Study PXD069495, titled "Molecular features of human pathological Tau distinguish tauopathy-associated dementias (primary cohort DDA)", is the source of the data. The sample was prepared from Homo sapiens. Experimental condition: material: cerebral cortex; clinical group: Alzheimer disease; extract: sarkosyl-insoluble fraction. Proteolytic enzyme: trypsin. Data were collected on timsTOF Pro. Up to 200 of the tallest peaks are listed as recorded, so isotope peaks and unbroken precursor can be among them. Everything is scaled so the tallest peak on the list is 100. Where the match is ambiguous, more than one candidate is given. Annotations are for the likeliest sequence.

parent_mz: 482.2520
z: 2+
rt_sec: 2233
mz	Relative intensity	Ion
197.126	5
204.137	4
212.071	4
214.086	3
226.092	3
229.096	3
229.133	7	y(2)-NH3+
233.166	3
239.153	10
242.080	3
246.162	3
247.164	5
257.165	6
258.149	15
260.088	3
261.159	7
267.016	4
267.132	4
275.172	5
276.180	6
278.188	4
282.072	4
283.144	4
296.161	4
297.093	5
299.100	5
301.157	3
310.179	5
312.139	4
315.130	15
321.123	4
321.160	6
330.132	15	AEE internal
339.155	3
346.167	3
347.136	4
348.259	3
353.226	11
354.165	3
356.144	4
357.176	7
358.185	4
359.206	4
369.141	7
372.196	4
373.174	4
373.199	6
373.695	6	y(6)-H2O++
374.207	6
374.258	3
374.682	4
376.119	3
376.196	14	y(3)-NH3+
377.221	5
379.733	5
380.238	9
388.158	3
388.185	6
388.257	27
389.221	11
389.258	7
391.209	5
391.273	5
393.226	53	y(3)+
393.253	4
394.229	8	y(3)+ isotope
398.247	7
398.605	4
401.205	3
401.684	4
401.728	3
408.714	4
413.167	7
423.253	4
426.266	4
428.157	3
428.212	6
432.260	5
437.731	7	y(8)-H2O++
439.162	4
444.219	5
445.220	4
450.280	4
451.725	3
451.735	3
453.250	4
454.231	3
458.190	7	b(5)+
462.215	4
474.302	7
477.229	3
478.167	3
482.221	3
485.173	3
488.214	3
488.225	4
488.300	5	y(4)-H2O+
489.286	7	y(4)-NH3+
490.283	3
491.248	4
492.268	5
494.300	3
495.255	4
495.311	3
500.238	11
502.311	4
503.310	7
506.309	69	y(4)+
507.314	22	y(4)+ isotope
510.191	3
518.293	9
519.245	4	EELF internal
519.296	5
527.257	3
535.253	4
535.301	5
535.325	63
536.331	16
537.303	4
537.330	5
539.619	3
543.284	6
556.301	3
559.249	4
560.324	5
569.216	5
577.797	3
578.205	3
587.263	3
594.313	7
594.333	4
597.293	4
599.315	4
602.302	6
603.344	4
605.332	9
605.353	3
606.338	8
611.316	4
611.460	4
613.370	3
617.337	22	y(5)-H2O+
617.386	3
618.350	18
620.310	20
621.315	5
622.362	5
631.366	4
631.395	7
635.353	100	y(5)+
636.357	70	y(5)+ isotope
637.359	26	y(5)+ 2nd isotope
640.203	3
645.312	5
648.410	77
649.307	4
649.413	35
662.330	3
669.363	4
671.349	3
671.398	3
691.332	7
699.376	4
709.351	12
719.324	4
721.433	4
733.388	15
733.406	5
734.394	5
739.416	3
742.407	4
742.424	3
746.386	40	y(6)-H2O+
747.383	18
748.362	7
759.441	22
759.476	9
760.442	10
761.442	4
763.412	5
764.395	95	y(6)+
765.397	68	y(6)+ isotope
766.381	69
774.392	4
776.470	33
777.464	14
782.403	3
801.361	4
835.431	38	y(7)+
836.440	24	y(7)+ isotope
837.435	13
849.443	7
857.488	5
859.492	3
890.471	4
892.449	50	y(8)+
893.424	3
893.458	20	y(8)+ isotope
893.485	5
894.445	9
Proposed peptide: AGAEELFAR
Est. probability: 99%
Chemical formula: C42H66N12O14
Mass error: +7.6 ppm
Cleavages seen: 6 of 8
From protein: Clathrin heavy chain 1 (CLTC, Q00610)
Taxon: Homo sapiens
Termini: one end was not made by the enzyme